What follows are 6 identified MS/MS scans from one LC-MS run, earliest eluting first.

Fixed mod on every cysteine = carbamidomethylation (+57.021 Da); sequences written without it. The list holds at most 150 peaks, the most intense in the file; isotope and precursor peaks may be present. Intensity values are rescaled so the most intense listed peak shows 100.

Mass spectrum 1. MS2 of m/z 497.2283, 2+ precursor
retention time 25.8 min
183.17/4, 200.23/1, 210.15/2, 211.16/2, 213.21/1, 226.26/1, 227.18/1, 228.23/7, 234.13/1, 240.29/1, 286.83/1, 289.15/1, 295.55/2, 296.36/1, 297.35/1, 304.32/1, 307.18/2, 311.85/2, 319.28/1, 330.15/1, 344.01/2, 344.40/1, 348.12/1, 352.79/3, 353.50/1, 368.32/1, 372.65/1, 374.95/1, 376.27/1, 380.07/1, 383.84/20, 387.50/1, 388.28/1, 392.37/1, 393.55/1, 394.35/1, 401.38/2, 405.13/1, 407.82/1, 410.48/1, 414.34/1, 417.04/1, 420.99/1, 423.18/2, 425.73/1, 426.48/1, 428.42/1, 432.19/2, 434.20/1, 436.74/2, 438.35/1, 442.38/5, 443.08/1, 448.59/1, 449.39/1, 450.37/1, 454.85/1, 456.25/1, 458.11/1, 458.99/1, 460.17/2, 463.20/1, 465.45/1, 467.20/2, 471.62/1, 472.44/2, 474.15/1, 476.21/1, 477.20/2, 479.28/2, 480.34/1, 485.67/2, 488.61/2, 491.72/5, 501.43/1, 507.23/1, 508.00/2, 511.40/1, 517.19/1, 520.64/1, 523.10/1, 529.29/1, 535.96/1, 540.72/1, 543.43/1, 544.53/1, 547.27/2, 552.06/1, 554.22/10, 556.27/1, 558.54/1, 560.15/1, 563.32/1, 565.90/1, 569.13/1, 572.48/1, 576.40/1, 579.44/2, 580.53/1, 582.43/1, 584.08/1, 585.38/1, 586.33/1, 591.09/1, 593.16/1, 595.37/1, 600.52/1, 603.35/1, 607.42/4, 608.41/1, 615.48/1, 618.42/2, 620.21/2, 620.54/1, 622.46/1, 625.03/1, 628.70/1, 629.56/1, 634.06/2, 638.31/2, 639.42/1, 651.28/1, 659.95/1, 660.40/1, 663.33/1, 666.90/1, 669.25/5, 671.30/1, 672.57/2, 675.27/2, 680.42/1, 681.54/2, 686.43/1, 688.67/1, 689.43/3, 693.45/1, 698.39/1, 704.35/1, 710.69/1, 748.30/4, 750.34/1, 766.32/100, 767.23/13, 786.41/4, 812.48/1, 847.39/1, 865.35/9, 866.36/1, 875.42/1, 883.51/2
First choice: KVPDSCCK
Probability correct: 99%
Could also be: none
Calculated monoisotopic mass: 992.4419 Da | Error: +0.1 ppm | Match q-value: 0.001 | Measured neutral mass: 992.442 Da
Fragment matches:
mz,ion
210.15,b2-H2O+
228.23,b2+
383.84,y6++
467.20,y3+
554.22,y4+
748.30,y6-H2O+
766.32,y6+
767.23,y6+ iso1
865.35,y7+
866.36,y7+ iso1

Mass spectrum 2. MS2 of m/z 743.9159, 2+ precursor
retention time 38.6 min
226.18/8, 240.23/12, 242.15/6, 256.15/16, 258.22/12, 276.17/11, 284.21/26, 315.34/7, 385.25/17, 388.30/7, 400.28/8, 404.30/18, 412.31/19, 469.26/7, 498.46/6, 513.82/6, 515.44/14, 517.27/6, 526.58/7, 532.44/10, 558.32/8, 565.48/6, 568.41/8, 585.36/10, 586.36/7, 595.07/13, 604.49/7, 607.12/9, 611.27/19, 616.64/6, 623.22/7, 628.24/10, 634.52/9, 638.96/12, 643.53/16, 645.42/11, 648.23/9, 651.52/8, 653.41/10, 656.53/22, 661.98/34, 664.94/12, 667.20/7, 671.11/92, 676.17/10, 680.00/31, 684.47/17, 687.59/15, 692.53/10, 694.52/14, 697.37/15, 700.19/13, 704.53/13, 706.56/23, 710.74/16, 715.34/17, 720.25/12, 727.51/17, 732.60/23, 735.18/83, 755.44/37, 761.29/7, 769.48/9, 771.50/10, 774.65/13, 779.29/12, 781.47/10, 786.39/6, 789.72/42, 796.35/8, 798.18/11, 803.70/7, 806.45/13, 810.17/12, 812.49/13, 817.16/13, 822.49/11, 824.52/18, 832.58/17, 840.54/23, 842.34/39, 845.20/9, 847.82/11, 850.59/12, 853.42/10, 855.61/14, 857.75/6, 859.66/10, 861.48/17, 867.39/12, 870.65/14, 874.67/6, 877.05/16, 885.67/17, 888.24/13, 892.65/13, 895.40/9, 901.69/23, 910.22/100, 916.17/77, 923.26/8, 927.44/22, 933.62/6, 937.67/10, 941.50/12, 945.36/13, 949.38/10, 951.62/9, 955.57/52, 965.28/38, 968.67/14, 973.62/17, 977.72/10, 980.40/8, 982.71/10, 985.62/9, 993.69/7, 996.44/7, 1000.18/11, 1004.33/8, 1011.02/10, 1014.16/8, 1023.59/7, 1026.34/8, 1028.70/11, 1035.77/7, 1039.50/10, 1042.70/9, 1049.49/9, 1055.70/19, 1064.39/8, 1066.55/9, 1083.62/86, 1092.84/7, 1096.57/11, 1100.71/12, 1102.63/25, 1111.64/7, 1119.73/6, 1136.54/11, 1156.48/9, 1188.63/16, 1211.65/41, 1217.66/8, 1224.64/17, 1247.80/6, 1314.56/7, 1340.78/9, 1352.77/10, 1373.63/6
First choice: RLDEAAVSLQKEK
Probability correct: 99%
Could also be: none
Calculated monoisotopic mass: 1485.8151 Da | Error: +1.4 ppm | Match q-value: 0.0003 | Measured neutral mass: 1485.817 Da
Fragment matches:
mz,ion
242.15,a2+
258.22,y2-H2O+
276.17,y2+
385.25,b3+
404.30,y3+
532.44,y4+
568.41,b5-NH3+
585.36,b5+
645.42,y5+
671.11,b12++
732.60,y6+
735.18,precursor-H2O++
755.44,b7+
842.34,b8+
955.57,b9+
973.62,y9+
1066.55,b10-NH3+
1083.62,b10+
1102.63,y10+
1211.65,b11+
1217.66,y11+
1340.78,b12+

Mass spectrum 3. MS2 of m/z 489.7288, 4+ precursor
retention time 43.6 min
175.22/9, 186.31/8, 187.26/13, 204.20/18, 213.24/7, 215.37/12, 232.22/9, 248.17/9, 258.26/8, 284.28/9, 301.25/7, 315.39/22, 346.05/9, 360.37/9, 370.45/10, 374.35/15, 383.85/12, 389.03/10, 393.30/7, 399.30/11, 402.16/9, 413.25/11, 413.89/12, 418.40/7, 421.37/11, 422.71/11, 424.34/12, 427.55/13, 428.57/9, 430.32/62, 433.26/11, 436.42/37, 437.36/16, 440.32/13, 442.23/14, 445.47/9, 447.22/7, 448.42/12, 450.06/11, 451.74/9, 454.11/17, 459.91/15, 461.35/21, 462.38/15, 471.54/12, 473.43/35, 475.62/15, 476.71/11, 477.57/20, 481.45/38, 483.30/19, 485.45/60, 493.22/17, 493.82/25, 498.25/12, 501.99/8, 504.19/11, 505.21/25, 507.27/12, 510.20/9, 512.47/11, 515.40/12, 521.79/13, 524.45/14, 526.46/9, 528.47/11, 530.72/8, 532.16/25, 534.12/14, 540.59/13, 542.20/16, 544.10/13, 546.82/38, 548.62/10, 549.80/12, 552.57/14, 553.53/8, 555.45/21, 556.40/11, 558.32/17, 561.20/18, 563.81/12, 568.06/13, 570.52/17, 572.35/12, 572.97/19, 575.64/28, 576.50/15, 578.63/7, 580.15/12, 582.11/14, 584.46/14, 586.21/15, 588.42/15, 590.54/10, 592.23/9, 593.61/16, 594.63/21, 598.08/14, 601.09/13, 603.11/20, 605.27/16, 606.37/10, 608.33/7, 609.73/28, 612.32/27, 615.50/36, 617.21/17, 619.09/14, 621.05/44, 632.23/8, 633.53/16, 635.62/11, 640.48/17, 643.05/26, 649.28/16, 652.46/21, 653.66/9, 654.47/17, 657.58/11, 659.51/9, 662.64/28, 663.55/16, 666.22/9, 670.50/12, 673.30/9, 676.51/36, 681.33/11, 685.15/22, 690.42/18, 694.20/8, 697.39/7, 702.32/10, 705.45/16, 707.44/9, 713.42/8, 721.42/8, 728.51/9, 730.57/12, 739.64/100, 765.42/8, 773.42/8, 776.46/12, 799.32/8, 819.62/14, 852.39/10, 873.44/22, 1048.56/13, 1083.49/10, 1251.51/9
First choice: CASCPYRGMPAFKPGEK
Probability correct: 99%
Could also be: none
Calculated monoisotopic mass: 1954.8852 Da | Error: +0.5 ppm | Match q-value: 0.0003 | Measured neutral mass: 1954.886 Da
Fragment matches:
mz,ion
232.22,b2+
258.26,y2-H2O+
301.25,b3-H2O+
430.32,y4+
485.45,precursor-H2O++++
546.82,y14+++
558.32,y5+
705.45,y6+
739.64,y13++
776.46,y7+
819.62,y14++
873.44,y8+
1083.49,b9+
1251.51,b11+

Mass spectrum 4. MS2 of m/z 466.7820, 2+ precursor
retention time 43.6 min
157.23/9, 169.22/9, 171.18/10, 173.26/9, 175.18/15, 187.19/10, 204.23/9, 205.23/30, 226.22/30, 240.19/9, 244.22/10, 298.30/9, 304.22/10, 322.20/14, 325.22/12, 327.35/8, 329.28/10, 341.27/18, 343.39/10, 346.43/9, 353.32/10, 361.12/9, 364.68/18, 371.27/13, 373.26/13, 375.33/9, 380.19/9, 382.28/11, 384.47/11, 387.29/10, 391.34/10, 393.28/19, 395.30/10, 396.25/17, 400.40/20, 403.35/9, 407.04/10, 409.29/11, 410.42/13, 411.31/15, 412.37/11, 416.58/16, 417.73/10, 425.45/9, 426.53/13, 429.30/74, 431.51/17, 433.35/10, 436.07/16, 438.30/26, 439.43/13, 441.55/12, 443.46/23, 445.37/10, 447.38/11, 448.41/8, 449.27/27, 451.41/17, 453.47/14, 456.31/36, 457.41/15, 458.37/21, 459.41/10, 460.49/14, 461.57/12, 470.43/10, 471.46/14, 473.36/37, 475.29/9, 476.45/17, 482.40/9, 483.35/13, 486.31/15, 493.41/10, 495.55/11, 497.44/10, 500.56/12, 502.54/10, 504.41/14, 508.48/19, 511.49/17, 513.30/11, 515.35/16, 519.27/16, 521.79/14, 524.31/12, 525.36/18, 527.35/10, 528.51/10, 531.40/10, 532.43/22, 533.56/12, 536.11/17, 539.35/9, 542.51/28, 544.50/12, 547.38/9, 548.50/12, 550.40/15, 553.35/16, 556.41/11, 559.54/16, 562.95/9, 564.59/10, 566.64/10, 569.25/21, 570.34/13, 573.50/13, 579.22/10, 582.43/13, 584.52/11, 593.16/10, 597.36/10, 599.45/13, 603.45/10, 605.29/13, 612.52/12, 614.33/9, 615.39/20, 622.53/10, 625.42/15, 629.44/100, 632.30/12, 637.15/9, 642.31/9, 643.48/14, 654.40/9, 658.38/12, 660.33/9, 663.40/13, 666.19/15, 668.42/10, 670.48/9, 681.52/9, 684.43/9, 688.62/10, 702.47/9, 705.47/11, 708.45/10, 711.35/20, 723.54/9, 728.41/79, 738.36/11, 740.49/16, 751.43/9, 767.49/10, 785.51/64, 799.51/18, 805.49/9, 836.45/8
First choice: FGVSLPKGK
Probability correct: 99%
Could also be: none
Calculated monoisotopic mass: 931.5491 Da | Error: +0.4 ppm | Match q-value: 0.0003 | Measured neutral mass: 931.549 Da
Fragment matches:
mz,ion
204.23,y2+
205.23,b2+
304.22,b3+
429.30,y4+
504.41,b5+
542.51,y5+
629.44,y6+
728.41,y7+
785.51,y8+

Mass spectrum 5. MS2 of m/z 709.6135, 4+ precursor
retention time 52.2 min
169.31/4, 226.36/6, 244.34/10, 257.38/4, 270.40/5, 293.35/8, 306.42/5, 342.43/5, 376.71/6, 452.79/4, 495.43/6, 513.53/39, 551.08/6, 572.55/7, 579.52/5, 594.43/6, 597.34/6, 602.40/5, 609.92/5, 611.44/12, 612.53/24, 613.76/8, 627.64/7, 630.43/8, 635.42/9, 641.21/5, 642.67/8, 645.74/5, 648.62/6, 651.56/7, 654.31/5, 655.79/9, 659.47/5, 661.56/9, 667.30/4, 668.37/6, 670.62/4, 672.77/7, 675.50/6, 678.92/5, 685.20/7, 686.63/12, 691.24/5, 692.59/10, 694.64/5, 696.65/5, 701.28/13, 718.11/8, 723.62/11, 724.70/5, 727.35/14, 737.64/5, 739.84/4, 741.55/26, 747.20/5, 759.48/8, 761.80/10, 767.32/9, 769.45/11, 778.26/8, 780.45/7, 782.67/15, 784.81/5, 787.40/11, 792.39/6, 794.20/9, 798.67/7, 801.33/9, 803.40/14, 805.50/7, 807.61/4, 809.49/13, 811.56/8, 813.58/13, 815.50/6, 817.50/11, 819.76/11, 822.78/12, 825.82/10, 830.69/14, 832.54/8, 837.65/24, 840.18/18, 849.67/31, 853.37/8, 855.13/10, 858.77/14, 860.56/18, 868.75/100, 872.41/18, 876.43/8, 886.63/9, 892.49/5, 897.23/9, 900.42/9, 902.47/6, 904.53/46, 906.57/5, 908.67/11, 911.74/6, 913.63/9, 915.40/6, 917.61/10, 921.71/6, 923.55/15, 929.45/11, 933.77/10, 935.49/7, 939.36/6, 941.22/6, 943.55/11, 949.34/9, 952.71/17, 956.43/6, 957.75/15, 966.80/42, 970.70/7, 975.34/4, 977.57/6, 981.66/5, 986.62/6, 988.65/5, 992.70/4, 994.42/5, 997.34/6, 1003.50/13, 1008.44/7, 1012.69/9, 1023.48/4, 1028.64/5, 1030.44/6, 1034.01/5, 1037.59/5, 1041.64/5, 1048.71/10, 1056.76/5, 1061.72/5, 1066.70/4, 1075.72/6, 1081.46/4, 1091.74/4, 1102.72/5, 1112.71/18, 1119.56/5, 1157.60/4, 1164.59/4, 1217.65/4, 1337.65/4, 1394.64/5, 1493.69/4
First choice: NKVTELQGVSRGMYDGPVYEVPATPK
Probability correct: 99%
Could also be: none
Calculated monoisotopic mass: 2834.4273 Da | Error: -0.8 ppm | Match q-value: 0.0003 | Measured neutral mass: 2834.425 Da
Fragment matches:
mz,ion
244.34,y2+
342.43,b3+
495.43,y5-H2O+
513.53,y5+
572.55,b5+
612.53,y6+
635.42,b12++
701.28,b13++
741.55,y7+
782.67,b14++
813.58,b7+
840.18,b15++
868.75,b16++
886.63,y8-H2O+
904.53,y8+
952.71,b9-NH3+
957.75,b18-H2O++
966.80,b18++
1056.76,b10+
1112.71,b20++
1157.60,y11+

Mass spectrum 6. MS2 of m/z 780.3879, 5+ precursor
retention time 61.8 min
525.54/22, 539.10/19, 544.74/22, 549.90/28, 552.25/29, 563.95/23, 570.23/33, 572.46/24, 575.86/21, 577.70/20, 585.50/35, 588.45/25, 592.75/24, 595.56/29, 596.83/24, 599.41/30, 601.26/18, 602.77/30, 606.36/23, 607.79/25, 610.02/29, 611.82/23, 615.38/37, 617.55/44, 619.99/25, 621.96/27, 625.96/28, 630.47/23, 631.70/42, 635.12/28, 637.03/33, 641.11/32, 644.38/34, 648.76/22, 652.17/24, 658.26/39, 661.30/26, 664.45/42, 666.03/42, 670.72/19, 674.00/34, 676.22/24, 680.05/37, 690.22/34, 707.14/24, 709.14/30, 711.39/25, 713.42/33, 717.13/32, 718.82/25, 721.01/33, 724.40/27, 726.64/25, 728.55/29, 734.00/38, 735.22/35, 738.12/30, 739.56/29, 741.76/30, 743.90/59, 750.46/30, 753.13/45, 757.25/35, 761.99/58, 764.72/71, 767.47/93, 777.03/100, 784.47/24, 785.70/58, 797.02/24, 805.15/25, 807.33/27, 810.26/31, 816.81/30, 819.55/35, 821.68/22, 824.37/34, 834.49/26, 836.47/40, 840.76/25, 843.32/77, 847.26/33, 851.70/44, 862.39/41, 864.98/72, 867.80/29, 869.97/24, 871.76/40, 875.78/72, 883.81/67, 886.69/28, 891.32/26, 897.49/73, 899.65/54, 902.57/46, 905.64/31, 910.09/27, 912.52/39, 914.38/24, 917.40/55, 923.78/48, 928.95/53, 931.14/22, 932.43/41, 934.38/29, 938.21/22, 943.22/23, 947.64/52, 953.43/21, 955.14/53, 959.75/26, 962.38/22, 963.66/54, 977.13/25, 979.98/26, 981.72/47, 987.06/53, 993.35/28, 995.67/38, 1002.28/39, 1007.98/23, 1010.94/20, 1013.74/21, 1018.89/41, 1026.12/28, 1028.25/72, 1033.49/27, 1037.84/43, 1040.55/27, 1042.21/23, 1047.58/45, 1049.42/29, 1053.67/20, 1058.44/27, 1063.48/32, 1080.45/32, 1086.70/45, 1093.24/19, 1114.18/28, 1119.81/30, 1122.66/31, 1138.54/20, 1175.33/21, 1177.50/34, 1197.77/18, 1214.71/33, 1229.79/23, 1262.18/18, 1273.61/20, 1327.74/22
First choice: DAKACVIHGTDLKDM(+15.99)TAEQIDEILQNHTEIVFAR
Probability correct: 90%
Could also be: none
Calculated monoisotopic mass: 3896.9037 Da | Error: -0.1 ppm | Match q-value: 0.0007 | Measured neutral mass: 3896.903 Da
Fragment matches:
mz,ion
987.06,b18++
1028.25,y17++
1063.48,y18++
1086.70,y9+
1114.18,y19++
1214.71,y10+
1229.79,b22++
1327.74,y11+

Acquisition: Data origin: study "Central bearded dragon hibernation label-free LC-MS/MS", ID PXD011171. Sample origin: Pogona vitticeps. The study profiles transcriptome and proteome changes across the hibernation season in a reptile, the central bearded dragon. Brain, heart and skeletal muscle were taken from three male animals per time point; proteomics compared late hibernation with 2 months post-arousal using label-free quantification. Protein digestion was performed with trypsin. The mass spectrometer was Orbitrap Fusion Lumos. The fragment scans are low resolution (about ±0.5 m/z).